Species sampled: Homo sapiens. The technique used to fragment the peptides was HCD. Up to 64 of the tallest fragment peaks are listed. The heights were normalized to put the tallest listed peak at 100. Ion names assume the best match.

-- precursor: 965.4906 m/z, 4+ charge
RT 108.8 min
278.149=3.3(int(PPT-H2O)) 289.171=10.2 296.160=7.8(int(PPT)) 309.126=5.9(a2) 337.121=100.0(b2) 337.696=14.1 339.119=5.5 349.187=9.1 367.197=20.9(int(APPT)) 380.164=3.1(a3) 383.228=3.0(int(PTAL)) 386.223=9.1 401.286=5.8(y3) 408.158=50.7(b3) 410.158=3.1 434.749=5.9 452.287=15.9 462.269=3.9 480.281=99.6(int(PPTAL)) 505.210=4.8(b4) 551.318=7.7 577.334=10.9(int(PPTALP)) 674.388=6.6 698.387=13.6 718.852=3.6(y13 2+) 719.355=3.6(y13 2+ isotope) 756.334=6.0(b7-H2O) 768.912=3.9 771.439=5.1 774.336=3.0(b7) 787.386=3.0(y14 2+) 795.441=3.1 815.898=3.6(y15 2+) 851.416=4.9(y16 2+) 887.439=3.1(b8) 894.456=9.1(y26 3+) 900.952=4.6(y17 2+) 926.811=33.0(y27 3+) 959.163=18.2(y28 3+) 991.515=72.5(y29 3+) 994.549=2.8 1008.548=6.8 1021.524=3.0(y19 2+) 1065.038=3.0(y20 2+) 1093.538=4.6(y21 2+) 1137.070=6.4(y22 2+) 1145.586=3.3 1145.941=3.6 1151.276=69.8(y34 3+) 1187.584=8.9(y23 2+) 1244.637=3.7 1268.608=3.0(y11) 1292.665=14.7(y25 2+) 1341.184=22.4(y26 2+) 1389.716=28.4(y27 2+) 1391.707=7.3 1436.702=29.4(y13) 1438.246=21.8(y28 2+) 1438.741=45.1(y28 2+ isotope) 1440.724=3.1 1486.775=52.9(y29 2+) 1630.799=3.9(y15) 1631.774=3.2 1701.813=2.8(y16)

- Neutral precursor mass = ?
  Result 3857.933 Da; calc: (m/z − 1.00728) × 4.

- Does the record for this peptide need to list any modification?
  Modified: yes (acetylation on the N-terminus and oxidation on M1).

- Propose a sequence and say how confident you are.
  #1 (ac)-M(ox)FAPPTALPPPPPLTSGSLQVAGHPAGSTYSEQDILR, 0.99

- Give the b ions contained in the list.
  b2, b3, b4, b7 and b8.

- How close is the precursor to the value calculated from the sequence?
  Expected m/z 965.4897; deviation +0.9 ppm.

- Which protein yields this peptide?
  Autism susceptibility gene 2 protein (AUTS2, Q8WXX7), residues 459 to 495.